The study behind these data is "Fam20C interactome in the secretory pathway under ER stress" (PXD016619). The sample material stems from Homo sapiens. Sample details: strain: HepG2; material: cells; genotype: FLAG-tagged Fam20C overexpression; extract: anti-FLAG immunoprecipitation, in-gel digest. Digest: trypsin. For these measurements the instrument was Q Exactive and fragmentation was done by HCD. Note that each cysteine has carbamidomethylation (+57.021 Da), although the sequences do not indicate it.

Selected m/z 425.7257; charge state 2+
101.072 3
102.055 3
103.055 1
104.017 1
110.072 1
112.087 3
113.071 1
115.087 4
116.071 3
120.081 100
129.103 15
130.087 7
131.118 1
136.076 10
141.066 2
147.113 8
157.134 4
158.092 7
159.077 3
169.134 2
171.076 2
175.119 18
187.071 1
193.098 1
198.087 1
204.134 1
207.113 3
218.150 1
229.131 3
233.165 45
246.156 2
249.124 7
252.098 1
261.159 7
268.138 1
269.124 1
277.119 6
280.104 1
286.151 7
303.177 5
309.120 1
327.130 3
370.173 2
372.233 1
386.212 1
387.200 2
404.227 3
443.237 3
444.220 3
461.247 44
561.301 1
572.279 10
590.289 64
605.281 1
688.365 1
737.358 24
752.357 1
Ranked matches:
- LFEGTGAR [99%]
Calculated mass: 849.4345 Da | Mass error: +2.8 ppm | Explained intensity: 81% | Source protein: TELO2-interacting protein 2 (TTI2, Q6NXR4) | Position in protein: 67-74 | Species: Homo sapiens | Residues the ladder does not order: none
Identified fragments:
101.072 3 none
102.055 3 E immonium
103.055 1 none
104.017 1 none
110.072 1 none
112.087 3 R-NH3 immonium
113.071 1 none
115.087 4 none
116.071 3 none
120.081 100 F immonium
129.103 15 none
130.087 7 none
131.118 1 none
136.076 10 none
141.066 2 internal GT-H2O
147.113 8 none
157.134 4 none
158.092 7 y1-NH3
159.077 3 internal GT
169.134 2 none
171.076 2 none
175.119 18 y1
187.071 1 internal EG
193.098 1 none
198.087 1 none
204.134 1 none
207.113 3 none
218.150 1 none
229.131 3 y2-NH3
233.165 45 a2
246.156 2 y2
249.124 7 internal FE-CO
252.098 1 none
261.159 7 b2
268.138 1 none
269.124 1 none
277.119 6 internal FE
280.104 1 none
286.151 7 y3-NH3
303.177 5 y3
309.120 1 none
327.130 3 none
370.173 2 none
372.233 1 none
386.212 1 y4-H2O
387.200 2 y4-NH3
404.227 3 y4
443.237 3 y5-H2O
444.220 3 y5-NH3
461.247 44 y5
561.301 1 none
572.279 10 y6-H2O
590.289 64 y6
605.281 1 none
688.365 1 none
737.358 24 y7
752.357 1 none